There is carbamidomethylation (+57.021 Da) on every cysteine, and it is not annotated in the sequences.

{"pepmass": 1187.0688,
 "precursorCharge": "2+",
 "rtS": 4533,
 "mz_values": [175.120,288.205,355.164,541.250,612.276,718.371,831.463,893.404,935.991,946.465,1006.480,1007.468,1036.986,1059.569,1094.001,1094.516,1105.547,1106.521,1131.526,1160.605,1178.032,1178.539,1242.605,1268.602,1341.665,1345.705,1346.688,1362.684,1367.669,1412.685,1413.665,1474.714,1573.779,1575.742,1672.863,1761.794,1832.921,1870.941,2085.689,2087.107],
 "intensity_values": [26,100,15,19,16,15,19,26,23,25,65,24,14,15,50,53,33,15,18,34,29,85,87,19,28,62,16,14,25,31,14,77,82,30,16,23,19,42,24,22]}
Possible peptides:
  WPQEAGEYAVHVLCNSEDIR 0.99
Modifications: only the fixed ones
Formula: C103H153N29O34S
Monoisotopic mass: 2372.0855 Da
Error: +15.8 ppm
Cleavages seen: 11 of 19
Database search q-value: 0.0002
Protein match: Filamin-A (FLNA, P21333)
Residues: 636-655
Protein's organism: Homo sapiens
Precursor neutral mass: 2372.123 Da
Termini: one end was not made by the enzyme
Ions assigned:
* 175.120 = y_1
* 288.205 = y_2
* 1006.480 = y_8
* 1105.547 = y_9
* 1242.605 = y_10
* 1341.665 = y_11
* 1412.685 = y_12
* 1575.742 = y_13
* 1761.794 = y_15
* 1094.001 = y_19(2+)
* 541.250 = b_4
* 612.276 = b_5
* 1131.526 = b_10
* 1367.669 = b_12
* 1036.986 = y_18-NH3(2+)
* 1178.032 = precursor-H2O(2+)
* 1178.539 = precursor-NH3(2+)
* 355.164 = internal PQE

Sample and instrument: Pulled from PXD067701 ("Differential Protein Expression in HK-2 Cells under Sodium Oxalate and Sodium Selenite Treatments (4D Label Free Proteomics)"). The sample analysed here came from Homo sapiens. Recorded for this sample: strain: HK-2; material: cells; treatment: sodium oxalate. Digestion protease: trypsin. Spectra were recorded on Q Exactive using HCD fragmentation.